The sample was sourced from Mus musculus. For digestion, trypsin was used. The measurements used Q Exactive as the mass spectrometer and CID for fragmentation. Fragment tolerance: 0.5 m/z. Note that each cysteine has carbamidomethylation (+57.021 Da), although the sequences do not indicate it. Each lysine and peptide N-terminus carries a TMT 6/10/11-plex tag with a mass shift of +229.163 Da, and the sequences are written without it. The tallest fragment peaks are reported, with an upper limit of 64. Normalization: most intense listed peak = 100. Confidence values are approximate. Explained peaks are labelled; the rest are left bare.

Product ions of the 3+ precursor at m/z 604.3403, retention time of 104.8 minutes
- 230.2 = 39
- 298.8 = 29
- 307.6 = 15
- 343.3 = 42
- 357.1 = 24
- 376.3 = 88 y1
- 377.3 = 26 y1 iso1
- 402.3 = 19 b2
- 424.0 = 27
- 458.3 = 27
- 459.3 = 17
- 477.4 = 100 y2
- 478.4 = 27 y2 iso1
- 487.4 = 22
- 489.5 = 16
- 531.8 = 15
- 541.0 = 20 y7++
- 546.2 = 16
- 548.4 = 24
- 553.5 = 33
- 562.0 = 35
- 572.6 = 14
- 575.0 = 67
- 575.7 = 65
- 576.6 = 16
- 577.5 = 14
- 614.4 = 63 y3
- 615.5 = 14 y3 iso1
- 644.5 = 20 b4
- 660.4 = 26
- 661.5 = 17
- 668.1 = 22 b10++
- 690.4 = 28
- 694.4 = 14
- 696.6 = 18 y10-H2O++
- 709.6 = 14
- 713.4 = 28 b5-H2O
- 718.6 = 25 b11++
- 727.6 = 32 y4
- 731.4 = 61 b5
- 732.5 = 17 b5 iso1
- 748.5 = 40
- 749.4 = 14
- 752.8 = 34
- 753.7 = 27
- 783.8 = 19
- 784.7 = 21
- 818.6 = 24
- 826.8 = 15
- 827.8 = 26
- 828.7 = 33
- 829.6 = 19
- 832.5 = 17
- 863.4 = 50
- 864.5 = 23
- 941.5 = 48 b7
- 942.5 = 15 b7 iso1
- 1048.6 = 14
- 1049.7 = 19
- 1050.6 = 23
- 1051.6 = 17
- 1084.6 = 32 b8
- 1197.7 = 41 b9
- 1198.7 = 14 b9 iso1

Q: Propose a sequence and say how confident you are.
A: GDNQSPIE(+14.02)LHTK
Certainty: probable

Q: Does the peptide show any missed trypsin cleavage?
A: No site was missed.